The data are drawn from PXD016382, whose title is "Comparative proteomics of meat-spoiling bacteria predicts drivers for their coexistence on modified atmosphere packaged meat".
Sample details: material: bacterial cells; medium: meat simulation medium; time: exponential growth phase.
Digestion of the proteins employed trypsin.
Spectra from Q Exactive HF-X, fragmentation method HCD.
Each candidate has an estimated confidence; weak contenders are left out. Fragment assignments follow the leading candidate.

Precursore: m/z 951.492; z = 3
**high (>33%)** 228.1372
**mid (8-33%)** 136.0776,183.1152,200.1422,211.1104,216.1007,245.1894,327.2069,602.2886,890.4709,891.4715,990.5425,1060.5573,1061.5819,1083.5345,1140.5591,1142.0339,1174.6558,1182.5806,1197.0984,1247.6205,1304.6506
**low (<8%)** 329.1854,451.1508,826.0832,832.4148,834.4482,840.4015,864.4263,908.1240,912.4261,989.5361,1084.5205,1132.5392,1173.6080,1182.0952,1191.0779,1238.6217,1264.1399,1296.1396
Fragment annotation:
m/z 136.0776: immonium Y
m/z 200.1422: a2
m/z 211.1104: b2-17
m/z 216.1007: int TN
m/z 228.1372: b2
m/z 245.1894: y2
m/z 327.2069: b3
m/z 329.1854: int ITN
m/z 602.2886: int PEFLD
m/z 1140.5591: b20^2
m/z 1174.6558: y10
m/z 1182.0952: y21^2
m/z 1197.0984: b21^2
m/z 1238.6217: b22-18^2
m/z 1247.6205: b22^2
m/z 1296.1396: b23-17^2
m/z 1304.6506: b23^2
Best hit: LNVYGGSEHEHQAQKPEFLDITNLI
ID confidence: 0.90
Mods: none; Calculated mass: 2851.4141 Da; Share of listed intensity explained: 59%; Backbone bonds with an ion: 8 of 24; Source protein: Large ribosomal subunit protein uL13 (rplM, A0AAW9JRP5); Protein positions: 123-147